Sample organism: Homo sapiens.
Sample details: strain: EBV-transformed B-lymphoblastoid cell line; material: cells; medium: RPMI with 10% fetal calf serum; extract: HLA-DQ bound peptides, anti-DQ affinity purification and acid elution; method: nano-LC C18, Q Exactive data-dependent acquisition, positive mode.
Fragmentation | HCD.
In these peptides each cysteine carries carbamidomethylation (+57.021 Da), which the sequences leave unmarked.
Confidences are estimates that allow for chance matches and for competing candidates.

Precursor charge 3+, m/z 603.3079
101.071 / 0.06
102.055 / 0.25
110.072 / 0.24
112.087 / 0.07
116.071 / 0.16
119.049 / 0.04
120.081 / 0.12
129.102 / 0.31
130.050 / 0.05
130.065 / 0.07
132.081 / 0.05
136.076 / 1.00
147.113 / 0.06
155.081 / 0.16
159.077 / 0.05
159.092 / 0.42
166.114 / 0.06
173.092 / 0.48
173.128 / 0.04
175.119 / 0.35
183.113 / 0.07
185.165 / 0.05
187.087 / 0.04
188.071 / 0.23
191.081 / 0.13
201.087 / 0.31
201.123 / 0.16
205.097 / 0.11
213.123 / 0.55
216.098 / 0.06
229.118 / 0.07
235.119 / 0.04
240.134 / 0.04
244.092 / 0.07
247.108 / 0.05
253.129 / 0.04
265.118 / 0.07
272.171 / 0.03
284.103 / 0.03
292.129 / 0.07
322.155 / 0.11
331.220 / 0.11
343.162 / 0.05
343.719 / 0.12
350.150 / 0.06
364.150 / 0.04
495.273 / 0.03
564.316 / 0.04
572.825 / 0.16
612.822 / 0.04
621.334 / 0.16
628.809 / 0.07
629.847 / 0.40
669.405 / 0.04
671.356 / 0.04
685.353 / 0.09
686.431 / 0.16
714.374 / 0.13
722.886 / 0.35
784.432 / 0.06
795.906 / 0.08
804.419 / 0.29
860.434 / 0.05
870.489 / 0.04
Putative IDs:
- AEYWNSQKDLLERR: near certain, 99%
Mods: none; Molecular formula: C79H122N24O25; Intensity explained: 63%; Backbone bonds with an ion: 7 of 13; From protein: HLA class II histocompatibility antigen, DR beta 4 chain (HLA-DRB4, P13762); Position in protein: 87-100; Protein's organism: Homo sapiens; Observed mass: 1806.902 Da; Stretches of unproven order: A1-E2, S6-D9, L10-E12
Ions assigned:
101.071 → immonium Q
102.055 → immonium E
112.087 → immonium R-NH3
136.076 → immonium Y
159.092 → immonium W
166.114 → y2++
173.092 → a2
175.119 → y1
201.087 → b2
201.123 → internal DL-CO
216.098 → internal SQ
229.118 → internal DL
322.155 → internal YW-CO
331.220 → y2
343.719 → y5++
350.150 → internal YW
364.150 → b3
564.316 → y9-NH3++
572.825 → y9++
621.334 → y10-NH3++
629.847 → y10++
669.405 → y5-NH3
686.431 → y5
714.374 → y11-NH3++
722.886 → y11++
784.432 → y6-NH3
795.906 → y12-NH3++
804.419 → y12++
860.434 → y13-NH3++